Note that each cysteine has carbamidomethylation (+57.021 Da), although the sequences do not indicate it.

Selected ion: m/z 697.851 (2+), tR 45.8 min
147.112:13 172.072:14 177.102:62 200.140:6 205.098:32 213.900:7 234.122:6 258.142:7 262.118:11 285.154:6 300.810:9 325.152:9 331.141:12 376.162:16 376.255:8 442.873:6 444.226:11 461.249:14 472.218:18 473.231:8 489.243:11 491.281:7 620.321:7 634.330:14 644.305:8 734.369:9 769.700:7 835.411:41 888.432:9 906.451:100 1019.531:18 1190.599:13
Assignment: GFGNIATNEDTKK (firm)
Modified residues: none
Molecular formula: C59H95N17O22
Intensity explained: 82%
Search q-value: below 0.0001
Measured neutral mass: 1393.687 Da
Stretches of unproven order: G1-F2, T11-K12
Assigned peaks: 147.11: y1+, 172.07: int. GN, 177.10: a2+, 205.10: b2+, 234.12: a3+, 262.12: b3+, 285.15: int. GNI, 376.16: b4+, 376.26: y3+, 461.25: a5+, 472.22: b5-NH3+, 489.24: b5+, 491.28: y4+, 620.32: y5+, 644.31: b7-NH3+, 734.37: y6+, 835.41: y7+, 888.43: y8-H2O+, 906.45: y8+, 1019.53: y9+, 1190.60: y11+

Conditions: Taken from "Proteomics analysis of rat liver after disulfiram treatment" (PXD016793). Species sampled: Rattus norvegicus. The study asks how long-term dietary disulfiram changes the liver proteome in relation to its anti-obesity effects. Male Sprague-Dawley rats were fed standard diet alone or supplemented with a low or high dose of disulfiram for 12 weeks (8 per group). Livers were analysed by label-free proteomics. Sample conditions: strain: Sprague-Dawley; material: liver; treatment: disulfiram; dose: 100 mg/kg body weight; medium: standard diet; time: 12 weeks. The peptides result from digestion with trypsin. Data were collected with HCD fragmentation on Q Exactive.